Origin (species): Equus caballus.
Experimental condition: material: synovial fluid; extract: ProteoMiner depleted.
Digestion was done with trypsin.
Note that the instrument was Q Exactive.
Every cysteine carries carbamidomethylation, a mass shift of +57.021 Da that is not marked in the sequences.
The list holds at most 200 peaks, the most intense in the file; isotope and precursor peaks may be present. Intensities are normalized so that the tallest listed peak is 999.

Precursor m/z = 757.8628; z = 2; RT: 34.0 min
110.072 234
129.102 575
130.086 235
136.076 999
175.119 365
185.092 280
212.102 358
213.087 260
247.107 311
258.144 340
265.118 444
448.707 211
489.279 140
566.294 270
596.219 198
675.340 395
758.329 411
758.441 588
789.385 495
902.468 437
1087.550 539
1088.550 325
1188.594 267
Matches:
* DPNTGQLNGESNLR: almost certain
Modifications: none | Calculated mass: 1513.7121 Da | Precursor mass error: -0.7 ppm | Explained intensity: 45% | Protein: Apolipoprotein B (APOB, A0A3Q2HRX3) | Taxon: Equus caballus | Precursor neutral mass: 1513.711 Da
Interpreted peaks: 175.119 -> y1, 185.092 -> a2, 212.102 -> internal PN, 213.087 -> b2, 489.279 -> y4, 675.340 -> y6, 789.385 -> y7, 902.468 -> y8, 1087.550 -> y10, 1088.550 -> y10 isotope, 1188.594 -> y11